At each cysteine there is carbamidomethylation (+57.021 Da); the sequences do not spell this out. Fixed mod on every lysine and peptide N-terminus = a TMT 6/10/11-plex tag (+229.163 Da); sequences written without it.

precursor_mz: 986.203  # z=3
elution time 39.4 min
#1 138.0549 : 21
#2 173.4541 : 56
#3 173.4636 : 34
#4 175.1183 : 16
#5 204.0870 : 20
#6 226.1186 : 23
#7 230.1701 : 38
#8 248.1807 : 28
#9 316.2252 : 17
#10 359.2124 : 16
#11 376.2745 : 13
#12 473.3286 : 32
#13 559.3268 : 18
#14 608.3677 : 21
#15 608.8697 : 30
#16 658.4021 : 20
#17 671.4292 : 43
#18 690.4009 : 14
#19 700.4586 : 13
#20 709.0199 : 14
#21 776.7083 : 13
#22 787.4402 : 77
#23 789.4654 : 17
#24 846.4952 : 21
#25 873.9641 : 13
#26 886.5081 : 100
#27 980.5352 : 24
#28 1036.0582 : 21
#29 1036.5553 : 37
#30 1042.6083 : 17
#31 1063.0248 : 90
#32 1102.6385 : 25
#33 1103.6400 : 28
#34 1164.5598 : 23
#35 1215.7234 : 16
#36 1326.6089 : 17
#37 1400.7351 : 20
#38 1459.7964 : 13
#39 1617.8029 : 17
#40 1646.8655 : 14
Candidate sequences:
  ETVVEVPQVTWEDIGGLEDVKR 99%
Chemical formula: C126[13C]8H216N30[15N]2O42; Matched intensity: 49%; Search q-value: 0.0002; From protein: Transitional endoplasmic reticulum ATPase (VCP, P55072); Order not shown by the fragments: T2-V3, P7-V9, T10-W11, E12-D13, G15-D19, V20-K21
Fragment matches: 886.5081 (b(6)+) | 787.4402 (b(5)+) | 230.1701 (whole tag) | 1036.5553 (y(16)++ isotope) | 608.8697 (y(9)++ isotope) | 1103.6400 (y(8)+ isotope) | 1102.6385 (y(8)+) | 980.5352 (prec-NH3+++) | 608.3677 (y(9)++) | 1036.0582 (y(16)++) | 658.4021 (b(4)+) | 559.3268 (b(3)+) | 316.2252 (y(3)++) | 1215.7234 (y(9)+) | 359.2124 (b(1)+) | 175.1183 (y(1)+) | 1459.7964 (y(11)+) | 873.9641 (y(13)++)

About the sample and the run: Organism(s): Homo sapiens. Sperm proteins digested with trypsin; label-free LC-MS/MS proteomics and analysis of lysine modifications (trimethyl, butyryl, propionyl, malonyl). Sample details: material: sperm from semen; clinical group: normal. The digestion used trypsin. Instrument: Orbitrap Fusion; fragmentation: HCD.